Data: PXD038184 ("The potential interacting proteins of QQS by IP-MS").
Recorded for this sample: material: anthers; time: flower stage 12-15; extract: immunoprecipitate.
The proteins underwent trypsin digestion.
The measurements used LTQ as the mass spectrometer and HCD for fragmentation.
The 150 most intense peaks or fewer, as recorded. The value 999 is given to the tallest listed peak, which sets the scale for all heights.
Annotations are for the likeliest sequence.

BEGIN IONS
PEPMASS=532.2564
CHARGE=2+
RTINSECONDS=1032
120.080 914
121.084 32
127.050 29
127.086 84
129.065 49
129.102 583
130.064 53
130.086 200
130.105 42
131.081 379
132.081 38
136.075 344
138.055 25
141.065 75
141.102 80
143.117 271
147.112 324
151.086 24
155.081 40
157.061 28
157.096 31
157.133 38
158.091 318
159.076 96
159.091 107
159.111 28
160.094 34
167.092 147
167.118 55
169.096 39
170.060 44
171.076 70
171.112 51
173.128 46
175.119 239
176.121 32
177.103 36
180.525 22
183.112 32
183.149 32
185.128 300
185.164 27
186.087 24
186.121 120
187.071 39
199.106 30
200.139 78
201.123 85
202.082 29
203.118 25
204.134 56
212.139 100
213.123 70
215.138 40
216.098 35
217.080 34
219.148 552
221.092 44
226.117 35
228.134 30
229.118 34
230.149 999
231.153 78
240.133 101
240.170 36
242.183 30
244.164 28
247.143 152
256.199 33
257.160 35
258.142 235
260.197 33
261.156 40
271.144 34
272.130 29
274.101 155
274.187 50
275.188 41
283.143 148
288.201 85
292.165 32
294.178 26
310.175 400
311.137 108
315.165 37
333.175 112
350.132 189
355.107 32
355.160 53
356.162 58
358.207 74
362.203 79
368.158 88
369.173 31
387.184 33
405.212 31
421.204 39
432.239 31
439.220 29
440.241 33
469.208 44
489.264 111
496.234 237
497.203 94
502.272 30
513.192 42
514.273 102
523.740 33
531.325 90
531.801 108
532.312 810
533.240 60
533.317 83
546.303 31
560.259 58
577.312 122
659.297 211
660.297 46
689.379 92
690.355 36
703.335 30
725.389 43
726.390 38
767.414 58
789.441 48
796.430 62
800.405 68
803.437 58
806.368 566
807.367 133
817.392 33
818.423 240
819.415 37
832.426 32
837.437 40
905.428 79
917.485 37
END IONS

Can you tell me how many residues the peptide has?
It has 8 residues.

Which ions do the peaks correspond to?
y1 +K (147.112), y2 +Y (310.175), y3 +E (439.220), y4 +G (496.234), y5 +Y (659.297), y6 +F (806.368), y7 +V (905.428), b1 +[+57.0215]-T (159.076), b2 +V (258.142), b3 +F (405.212), y1-H2O (129.102), y1-NH3 (130.086), y2-H2O (292.165), y3-H2O (421.204), b2-H2O (240.133), a1 (131.081), a2 (230.149), parent-NH3²⁺ (523.740), internal GE (187.071), internal VF-CO (219.148), internal YG (221.092), internal VF (247.143), internal FY-CO (283.143), internal FY (311.137), internal YGE (350.132), internal FYG (368.158), internal FYGE (497.203), internal YGEY (513.192), immonium F (120.080), immonium Y (136.075), immonium F M+1 (121.084), y1-H2O M+1 (130.105), a2 M+1 (231.153), y5 M+1 (660.297), y6 M+1 (807.367)

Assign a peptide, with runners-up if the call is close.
{"[+57.0215]-TVFYGEYK": "fairly high"}

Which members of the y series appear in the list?
y1, y2, y3, y4, y5, y6 and y7.